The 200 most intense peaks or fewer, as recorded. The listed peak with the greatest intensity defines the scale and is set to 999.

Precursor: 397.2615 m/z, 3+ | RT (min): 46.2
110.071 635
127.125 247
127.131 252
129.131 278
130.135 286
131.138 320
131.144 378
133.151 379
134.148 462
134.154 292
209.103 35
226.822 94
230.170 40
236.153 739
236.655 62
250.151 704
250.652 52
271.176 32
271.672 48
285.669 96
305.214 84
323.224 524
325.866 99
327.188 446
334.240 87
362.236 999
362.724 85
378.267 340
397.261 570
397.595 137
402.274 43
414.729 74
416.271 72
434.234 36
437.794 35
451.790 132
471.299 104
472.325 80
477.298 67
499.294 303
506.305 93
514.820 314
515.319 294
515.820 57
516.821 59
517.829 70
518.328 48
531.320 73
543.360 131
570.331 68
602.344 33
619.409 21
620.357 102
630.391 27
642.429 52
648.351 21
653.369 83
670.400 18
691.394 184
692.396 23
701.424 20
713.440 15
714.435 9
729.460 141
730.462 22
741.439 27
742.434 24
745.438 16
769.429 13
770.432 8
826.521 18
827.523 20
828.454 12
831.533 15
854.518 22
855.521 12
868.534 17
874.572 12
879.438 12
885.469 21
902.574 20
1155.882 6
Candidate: [TMTpro]-RSVAIALR (confidence 90%)
Modified residues: a TMTpro tag on the N-terminus
Molecular formula: C46[13C]7H97N15[15N]2O13
Monoisotopic mass: 1188.7627 Da
Explained intensity: 38%
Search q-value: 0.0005
Measured neutral mass: 1188.763 Da
Peak identities: 397.261: precursor+++; 134.148: tag reporter; 133.151: tag reporter; 131.144: tag reporter; 131.138: tag reporter; 134.154: tag reporter; 130.135: tag reporter; 129.131: tag reporter; 127.131: tag reporter; 127.125: tag reporter; 729.460: y7+; 397.595: precursor+++ isotope; 451.790: b6++; 543.360: y5+; 305.214: whole tag; 472.325: y4+; 531.320: b2-NH3+; 416.271: b5++; 642.429: y6+; 271.176: y2-NH3+; 630.391: b3-NH3+; 730.462: y7+ isotope; 701.424: b4-NH3+; 902.574: b6+; 831.533: b5+; 874.572: a6+

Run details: Enzyme used for proteolysis: trypsin. Mass spectrometer used: Orbitrap Fusion Lumos.